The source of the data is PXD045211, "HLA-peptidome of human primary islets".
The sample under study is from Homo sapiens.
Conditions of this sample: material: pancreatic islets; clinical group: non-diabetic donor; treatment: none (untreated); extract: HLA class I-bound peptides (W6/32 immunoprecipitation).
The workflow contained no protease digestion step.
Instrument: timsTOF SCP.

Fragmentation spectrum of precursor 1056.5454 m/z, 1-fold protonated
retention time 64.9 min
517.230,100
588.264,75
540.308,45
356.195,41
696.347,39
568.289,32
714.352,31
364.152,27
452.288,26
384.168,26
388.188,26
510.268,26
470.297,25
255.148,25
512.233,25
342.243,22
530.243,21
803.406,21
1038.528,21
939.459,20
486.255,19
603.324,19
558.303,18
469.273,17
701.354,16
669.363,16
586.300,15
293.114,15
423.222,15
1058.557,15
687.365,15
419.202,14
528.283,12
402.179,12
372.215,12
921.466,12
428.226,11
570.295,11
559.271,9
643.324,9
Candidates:
* (-17.03)-QLYEALTHV [99%]
Modifications: cyclisation to pyroglutamate on the N-terminus | Chemical formula: C49H73N11O15 | Theoretical neutral mass: 1055.5288 Da | Error: +8.9 ppm | Bonds covered: 6 of 8 | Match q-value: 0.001 | Taxon: Homo sapiens | Neutral mass: 1055.538 Da | Residues the ladder does not order: Q1-Y3
Marked peaks:
ion	m/z
y2	255.148
int YE	293.114
y3	356.195
int YEA	364.152
b3	388.188
y4	469.273
b4	517.230
y5	540.308
b5	588.264
y6	669.363
b6	701.354
b8-18	921.466
b8	939.459
prec-18	1038.528